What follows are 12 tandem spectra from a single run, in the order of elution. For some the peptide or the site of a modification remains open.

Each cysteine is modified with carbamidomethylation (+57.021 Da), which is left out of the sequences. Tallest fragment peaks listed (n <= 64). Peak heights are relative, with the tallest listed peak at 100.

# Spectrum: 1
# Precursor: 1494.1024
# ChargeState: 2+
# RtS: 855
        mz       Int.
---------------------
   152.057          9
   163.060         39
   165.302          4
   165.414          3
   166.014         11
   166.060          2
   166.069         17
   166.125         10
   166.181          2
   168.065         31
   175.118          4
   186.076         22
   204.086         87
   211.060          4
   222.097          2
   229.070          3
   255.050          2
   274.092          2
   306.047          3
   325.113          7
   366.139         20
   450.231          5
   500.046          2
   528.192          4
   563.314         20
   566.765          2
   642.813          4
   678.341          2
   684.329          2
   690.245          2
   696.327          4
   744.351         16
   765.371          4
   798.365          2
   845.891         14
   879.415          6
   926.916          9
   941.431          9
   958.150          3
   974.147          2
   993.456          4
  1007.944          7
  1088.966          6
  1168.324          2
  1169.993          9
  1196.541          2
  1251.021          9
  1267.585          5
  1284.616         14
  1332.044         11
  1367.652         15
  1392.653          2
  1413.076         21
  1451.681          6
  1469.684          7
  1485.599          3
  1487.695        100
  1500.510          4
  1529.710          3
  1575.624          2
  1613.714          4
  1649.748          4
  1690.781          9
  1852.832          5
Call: YKN[Glycan:HexNAc2Hex8]NSDISSTR
Est. probability: 90%
Close rivals: n/a
Explained intensity: 60%
Assignments:
* 175.118 = y1+ +R
* 450.231 = y4+ +SST
* 563.314 = y5+ +I
* 678.341 = y6+ +D
* 765.371 = y7+ +S
* 879.415 = y8+ +N
* 993.456 = y9+ +N
* 168.065 = HexNAc-2H2O oxonium
* 186.076 = HexNAc-H2O oxonium
* 204.086 = HexNAc oxonium
* 366.139 = HexHexNAc oxonium
* 528.192 = Hex2HexNAc oxonium
* 642.813 = Y0++
* 744.351 = Y1++
* 845.891 = Y2++
* 926.916 = Y3++
* 1007.944 = Y4++
* 1088.966 = Y5++
* 1284.616 = Y0+
* 1487.695 = Y1+
* 1690.781 = Y2+
* 1852.832 = Y3+

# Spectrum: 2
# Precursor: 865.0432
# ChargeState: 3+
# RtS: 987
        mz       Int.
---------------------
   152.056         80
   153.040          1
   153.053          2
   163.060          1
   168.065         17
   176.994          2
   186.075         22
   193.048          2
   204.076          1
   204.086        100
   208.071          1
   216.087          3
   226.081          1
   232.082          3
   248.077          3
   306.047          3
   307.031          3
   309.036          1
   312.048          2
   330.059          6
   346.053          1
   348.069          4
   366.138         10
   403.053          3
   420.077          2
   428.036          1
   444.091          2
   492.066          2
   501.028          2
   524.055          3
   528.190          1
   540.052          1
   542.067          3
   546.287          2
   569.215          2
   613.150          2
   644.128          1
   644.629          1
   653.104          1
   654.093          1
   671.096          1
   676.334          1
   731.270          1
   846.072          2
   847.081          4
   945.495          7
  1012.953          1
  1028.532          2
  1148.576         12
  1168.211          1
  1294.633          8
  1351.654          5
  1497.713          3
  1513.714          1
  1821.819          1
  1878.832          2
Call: none found

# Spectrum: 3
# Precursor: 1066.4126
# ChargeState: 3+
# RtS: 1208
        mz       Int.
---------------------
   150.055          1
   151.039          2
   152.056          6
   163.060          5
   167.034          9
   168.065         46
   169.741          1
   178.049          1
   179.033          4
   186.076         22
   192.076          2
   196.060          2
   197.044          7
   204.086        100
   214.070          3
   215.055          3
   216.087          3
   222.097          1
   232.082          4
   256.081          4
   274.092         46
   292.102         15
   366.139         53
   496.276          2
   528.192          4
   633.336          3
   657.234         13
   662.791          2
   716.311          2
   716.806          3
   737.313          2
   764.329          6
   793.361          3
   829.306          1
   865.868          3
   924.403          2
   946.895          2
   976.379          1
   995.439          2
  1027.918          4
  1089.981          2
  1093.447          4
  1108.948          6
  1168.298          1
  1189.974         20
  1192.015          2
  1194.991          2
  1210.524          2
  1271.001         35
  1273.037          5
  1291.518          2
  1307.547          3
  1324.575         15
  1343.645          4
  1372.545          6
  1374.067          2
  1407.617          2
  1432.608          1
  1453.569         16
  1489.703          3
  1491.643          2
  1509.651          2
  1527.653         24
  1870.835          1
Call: N[Glycan:HexNAc3Hex6NeuAc1]GSAAMCHFTTK
Est. probability: 90%
Close rivals: n/a
Explained intensity: 68%
Assignments:
* 496.276 = y4+
* 633.336 = y5+ +H
* 793.361 = y6+ +C
* 924.403 = y7+ +M
* 995.439 = y8+ +A
* 1210.524 = y11+ +GSA
* 829.306 = b8+
* 976.379 = b9+ +F
* 168.065 = HexNAc-2H2O oxonium
* 186.076 = HexNAc-H2O oxonium
* 204.086 = HexNAc oxonium
* 274.092 = NeuAc-H2O oxonium
* 292.102 = NeuAc oxonium
* 366.139 = HexHexNAc oxonium
* 528.192 = Hex2HexNAc oxonium
* 657.234 = HexHexNAcNeuAc oxonium
* 662.791 = Y0++
* 764.329 = Y1++
* 865.868 = Y2++
* 946.895 = Y3++
* 1027.918 = Y4++
* 1108.948 = Y5++
* 1324.575 = Y0+
* 1527.653 = Y1+

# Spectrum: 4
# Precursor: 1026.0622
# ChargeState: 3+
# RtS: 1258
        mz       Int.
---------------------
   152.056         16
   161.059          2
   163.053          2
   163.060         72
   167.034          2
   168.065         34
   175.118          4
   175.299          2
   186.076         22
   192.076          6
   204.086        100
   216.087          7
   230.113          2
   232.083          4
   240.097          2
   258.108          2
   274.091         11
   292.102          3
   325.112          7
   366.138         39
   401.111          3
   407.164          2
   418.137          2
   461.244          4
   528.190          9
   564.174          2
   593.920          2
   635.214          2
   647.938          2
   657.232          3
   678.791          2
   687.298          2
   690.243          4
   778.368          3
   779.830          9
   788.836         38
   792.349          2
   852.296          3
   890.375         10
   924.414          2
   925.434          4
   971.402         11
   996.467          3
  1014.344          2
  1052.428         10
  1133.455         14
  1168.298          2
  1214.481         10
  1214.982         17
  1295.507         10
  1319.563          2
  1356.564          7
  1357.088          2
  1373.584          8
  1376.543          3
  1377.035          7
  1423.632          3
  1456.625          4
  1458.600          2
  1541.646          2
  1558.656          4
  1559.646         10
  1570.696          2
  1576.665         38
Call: QECYAFNGTQR with an N-glycan of about 1703 Da, composition not settled
Est. probability: 90%
Close rivals: n/a
Assignments:
* 175.118 = y1+ +R
* 461.244 = y4+ +GTQ
* 258.108 = b2+ +QE
* 418.137 = b3+ +C
* 240.097 = b2-H2O+
* 401.111 = b3-NH3+
* 564.174 = b4-NH3+
* 635.214 = b5-NH3+
* 230.113 = a2+
* 168.065 = HexNAc-2H2O oxonium
* 186.076 = HexNAc-H2O oxonium
* 204.086 = HexNAc oxonium
* 366.138 = HexHexNAc oxonium
* 528.190 = Hex2HexNAc oxonium
* 593.920 = Y2+++
* 647.938 = Y3+++
* 687.298 = Y0++
* 788.836 = Y1++
* 890.375 = Y2++
* 971.402 = Y3++
* 1052.428 = Y4++
* 1133.455 = Y5++
* 1373.584 = Y0+
* 1576.665 = Y1+

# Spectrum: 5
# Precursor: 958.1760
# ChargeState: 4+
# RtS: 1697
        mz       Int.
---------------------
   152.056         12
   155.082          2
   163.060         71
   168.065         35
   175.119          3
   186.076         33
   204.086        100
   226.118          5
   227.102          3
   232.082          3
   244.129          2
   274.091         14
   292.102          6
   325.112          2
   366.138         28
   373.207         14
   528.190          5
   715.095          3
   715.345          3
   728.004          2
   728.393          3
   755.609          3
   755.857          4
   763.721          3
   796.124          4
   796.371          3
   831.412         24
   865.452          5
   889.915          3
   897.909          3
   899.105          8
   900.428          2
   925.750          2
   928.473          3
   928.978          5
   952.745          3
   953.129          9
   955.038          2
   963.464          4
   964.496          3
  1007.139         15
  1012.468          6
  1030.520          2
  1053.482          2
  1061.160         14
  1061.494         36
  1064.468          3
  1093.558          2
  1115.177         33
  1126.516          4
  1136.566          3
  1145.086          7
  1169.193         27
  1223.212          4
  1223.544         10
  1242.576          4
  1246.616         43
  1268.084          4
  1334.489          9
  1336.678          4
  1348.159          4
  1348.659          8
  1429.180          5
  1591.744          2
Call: IFDKNSTFGSVEVHNLQPEK with an N-glycan of about 1541 Da, composition not settled
Est. probability: 90%
Close rivals: n/a
Assignments:
* 373.207 = y3+ +PEK
* 728.393 = y6+ +NLQ
* 865.452 = y7+ +H
* 1093.558 = y9+ +EV
* 1336.678 = y12+ +GSV
* 244.129 = b4-NH3++
* 168.065 = HexNAc-2H2O oxonium
* 186.076 = HexNAc-H2O oxonium
* 204.086 = HexNAc oxonium
* 366.138 = HexHexNAc oxonium
* 528.190 = Hex2HexNAc oxonium
* 715.095 = Y3++++
* 755.609 = Y4++++
* 763.721 = Y0+++
* 796.124 = Y5++++
* 831.412 = Y1+++
* 899.105 = Y2+++
* 953.129 = Y3+++
* 1007.139 = Y4+++
* 1061.160 = Y5+++
* 1145.086 = Y0++
* 1246.616 = Y1++
* 1348.159 = Y2++
* 1429.180 = Y3++
* 226.118 = internal-QP
* 227.102 = internal-PE
* 715.345 = Y3++++ isotope
* 755.857 = Y4++++ isotope
* 796.371 = Y5++++ isotope
* 1061.494 = Y5+++ isotope
* 1348.659 = Y2++ isotope

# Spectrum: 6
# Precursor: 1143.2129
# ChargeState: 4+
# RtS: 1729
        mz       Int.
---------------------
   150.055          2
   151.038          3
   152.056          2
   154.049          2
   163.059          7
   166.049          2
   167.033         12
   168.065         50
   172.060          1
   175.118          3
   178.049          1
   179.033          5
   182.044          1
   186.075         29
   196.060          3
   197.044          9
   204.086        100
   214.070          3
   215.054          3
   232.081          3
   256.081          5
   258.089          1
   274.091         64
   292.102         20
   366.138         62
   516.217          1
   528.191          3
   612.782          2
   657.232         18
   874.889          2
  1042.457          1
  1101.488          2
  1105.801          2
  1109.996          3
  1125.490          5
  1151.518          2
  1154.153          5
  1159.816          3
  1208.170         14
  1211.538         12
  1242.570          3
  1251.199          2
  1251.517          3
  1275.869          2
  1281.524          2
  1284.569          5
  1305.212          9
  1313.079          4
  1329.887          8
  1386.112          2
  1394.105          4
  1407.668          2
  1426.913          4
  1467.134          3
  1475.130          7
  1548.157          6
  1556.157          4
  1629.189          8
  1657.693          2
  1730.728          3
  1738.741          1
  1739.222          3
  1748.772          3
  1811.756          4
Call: none found

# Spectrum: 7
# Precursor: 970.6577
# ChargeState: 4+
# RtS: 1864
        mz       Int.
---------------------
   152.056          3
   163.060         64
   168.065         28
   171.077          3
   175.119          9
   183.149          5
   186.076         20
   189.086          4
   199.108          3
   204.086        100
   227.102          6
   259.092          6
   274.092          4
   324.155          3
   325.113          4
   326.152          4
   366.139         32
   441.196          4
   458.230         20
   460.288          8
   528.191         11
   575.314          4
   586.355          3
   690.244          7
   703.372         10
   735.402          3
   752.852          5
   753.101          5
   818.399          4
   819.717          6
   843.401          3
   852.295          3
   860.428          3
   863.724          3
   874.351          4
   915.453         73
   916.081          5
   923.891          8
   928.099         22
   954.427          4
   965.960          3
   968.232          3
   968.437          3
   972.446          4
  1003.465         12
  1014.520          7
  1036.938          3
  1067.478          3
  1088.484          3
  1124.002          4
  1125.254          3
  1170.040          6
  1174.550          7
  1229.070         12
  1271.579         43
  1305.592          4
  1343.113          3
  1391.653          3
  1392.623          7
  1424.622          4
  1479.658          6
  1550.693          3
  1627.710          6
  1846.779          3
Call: GLTFQQNASSMCVPDQDTAIR with an N-glycan of about 1541 Da, composition not settled
Est. probability: 90%
Close rivals: n/a
Assignments:
* 175.119 = y1+ +R
* 460.288 = y4+ +TAI
* 575.314 = y5+ +D
* 703.372 = y6+ +Q
* 818.399 = y7+ +D
* 915.453 = y8+ +P
* 458.230 = y8++
* 1014.520 = y9+ +V
* 1174.550 = y10+ +C
* 1305.592 = y11+ +M
* 1392.623 = y12+ +S
* 1479.658 = y13+ +S
* 1550.693 = y14+ +A
* 860.428 = b8+
* 1424.622 = b13+
* 843.401 = b8-NH3+
* 168.065 = HexNAc-2H2O oxonium
* 186.076 = HexNAc-H2O oxonium
* 204.086 = HexNAc oxonium
* 366.139 = HexHexNAc oxonium
* 528.191 = Hex2HexNAc oxonium
* 1170.040 = Y0++
* 1271.579 = Y1++

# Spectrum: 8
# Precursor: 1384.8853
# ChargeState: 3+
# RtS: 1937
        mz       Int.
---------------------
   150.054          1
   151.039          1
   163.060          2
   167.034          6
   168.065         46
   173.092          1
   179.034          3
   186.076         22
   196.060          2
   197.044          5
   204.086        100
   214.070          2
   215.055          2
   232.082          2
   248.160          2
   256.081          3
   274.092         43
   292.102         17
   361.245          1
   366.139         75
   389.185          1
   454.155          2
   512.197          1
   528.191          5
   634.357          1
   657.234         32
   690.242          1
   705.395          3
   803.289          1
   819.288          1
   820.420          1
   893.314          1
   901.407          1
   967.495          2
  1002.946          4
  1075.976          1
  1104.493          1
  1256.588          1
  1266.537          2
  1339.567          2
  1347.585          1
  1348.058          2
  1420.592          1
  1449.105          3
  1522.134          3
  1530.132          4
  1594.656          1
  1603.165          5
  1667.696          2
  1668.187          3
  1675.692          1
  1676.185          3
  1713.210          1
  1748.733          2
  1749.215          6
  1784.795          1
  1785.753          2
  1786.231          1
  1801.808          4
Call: TAVN[Glycan:HexNAc4Hex5Fuc1NeuAc2]CSSDFDACLITK
Est. probability: 90%
Close rivals: n/a
Explained intensity: 82%
Assignments:
* 248.160 = y2+ +TK
* 361.245 = y3+ +I
* 634.357 = y5+ +CL
* 705.395 = y6+ +A
* 820.420 = y7+ +D
* 967.495 = y8+ +F
* 1256.588 = y11+ +SSD
* 173.092 = b2+ +TA
* 168.065 = HexNAc-2H2O oxonium
* 186.076 = HexNAc-H2O oxonium
* 204.086 = HexNAc oxonium
* 274.092 = NeuAc-H2O oxonium
* 292.102 = NeuAc oxonium
* 366.139 = HexHexNAc oxonium
* 512.197 = HexHexNAcFuc oxonium
* 528.191 = Hex2HexNAc oxonium
* 657.234 = HexHexNAcNeuAc oxonium
* 901.407 = Y0++
* 1002.946 = Y1++
* 1075.976 = Y1+Fuc++
* 1104.493 = Y2++
* 1266.537 = Y4++
* 1801.808 = Y0+

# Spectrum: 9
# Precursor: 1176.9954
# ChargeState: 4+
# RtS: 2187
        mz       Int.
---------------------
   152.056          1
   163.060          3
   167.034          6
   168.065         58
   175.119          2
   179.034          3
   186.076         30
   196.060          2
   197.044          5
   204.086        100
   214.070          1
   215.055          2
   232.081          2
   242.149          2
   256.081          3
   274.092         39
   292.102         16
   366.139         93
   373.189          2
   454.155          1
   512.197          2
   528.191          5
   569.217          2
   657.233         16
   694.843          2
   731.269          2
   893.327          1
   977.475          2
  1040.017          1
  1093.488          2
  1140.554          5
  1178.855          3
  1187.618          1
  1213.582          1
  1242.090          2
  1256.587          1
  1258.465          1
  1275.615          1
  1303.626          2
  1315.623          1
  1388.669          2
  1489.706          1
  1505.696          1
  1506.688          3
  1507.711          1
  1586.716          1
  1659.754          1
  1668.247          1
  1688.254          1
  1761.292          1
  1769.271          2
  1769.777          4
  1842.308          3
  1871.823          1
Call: IQMLSFAGEPLPQN[Glycan:HexNAc6Hex6Fuc1NeuAc1]SSMAR
Est. probability: 90%
Close rivals: n/a
Explained intensity: 84%
Assignments:
* 175.119 = y1+ +R
* 242.149 = b2+ +IQ
* 373.189 = b3+ +M
* 977.475 = b9+
* 1187.618 = b11+ +PL
* 168.065 = HexNAc-2H2O oxonium
* 186.076 = HexNAc-H2O oxonium
* 204.086 = HexNAc oxonium
* 274.092 = NeuAc-H2O oxonium
* 292.102 = NeuAc oxonium
* 366.139 = HexHexNAc oxonium
* 512.197 = HexHexNAcFuc oxonium
* 528.191 = Hex2HexNAc oxonium
* 657.233 = HexHexNAcNeuAc oxonium
* 1140.554 = Y1++
* 1213.582 = Y1+Fuc++
* 1242.090 = Y2++

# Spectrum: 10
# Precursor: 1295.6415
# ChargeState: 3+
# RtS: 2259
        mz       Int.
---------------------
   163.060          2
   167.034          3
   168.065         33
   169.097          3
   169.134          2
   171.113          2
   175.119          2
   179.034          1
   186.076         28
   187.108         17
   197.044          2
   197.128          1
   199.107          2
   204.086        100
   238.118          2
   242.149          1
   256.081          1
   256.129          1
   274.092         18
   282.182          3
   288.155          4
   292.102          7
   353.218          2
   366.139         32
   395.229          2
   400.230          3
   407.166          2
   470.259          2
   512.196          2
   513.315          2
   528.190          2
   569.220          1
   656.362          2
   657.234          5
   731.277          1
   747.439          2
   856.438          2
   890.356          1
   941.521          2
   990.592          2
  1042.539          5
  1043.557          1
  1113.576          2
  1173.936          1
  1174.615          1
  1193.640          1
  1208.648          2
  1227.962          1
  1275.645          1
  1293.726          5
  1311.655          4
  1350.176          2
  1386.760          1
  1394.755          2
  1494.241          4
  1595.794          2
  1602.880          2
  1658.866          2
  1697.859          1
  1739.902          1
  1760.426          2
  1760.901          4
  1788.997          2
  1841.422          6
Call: no peptide assigned

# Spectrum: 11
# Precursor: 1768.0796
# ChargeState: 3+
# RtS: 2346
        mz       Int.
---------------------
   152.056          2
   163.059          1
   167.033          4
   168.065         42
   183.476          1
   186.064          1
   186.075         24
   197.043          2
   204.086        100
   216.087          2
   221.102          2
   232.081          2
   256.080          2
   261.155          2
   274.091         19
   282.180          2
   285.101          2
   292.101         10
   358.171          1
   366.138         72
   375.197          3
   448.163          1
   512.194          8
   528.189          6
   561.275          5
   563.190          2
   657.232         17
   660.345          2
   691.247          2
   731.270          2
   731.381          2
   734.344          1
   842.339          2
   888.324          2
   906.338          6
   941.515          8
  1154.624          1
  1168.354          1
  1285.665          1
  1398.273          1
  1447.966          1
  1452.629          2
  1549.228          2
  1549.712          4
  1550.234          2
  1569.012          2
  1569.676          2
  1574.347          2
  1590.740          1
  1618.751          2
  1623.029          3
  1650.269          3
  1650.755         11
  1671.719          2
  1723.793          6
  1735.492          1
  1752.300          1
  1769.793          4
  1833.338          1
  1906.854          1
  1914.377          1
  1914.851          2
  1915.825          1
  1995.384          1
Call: not identified

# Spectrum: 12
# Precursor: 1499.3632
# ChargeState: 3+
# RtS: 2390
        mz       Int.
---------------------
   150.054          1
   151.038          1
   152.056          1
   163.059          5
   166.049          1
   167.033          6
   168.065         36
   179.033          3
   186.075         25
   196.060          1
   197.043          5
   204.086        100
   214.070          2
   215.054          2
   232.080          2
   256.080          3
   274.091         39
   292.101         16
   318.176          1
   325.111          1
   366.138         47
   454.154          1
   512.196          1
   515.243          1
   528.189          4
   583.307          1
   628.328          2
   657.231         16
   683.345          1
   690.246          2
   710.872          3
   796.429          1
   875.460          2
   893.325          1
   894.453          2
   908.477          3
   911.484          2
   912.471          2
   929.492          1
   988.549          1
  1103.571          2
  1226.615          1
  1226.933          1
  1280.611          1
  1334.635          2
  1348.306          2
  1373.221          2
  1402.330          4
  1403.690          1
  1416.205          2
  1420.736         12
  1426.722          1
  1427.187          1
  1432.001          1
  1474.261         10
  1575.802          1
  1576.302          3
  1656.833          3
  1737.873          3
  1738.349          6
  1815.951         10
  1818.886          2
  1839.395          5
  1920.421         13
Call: IADTNITSIPQGLPPSLTELHLDGNK, glycosylated (about 1752 Da of glycan, composition uncertain)
Est. probability: 90%
Close rivals: n/a
Assignments:
* 318.176 = y3+ +GNK
* 683.345 = y6+ +HLD
* 796.429 = y7+ +L
* 1420.736 = y13+
* 710.872 = y13++
* 1815.951 = y17+
* 908.477 = y17++
* 515.243 = b5+
* 628.328 = b6+ +I
* 929.492 = b9+ +TSI
* 911.484 = b9-H2O+
* 912.471 = b9-NH3+
* 168.065 = HexNAc-2H2O oxonium
* 186.075 = HexNAc-H2O oxonium
* 204.086 = HexNAc oxonium
* 274.091 = NeuAc-H2O oxonium
* 292.101 = NeuAc oxonium
* 366.138 = HexHexNAc oxonium
* 528.189 = Hex2HexNAc oxonium
* 657.231 = HexHexNAcNeuAc oxonium
* 1474.261 = Y1++
* 1575.802 = Y2++
* 1656.833 = Y3++
* 1818.886 = Y5++
* 1576.302 = Y2++ isotope

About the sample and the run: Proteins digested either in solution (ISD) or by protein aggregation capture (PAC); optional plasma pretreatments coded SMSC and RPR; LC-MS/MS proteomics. Protease: trypsin. These are HCD spectra.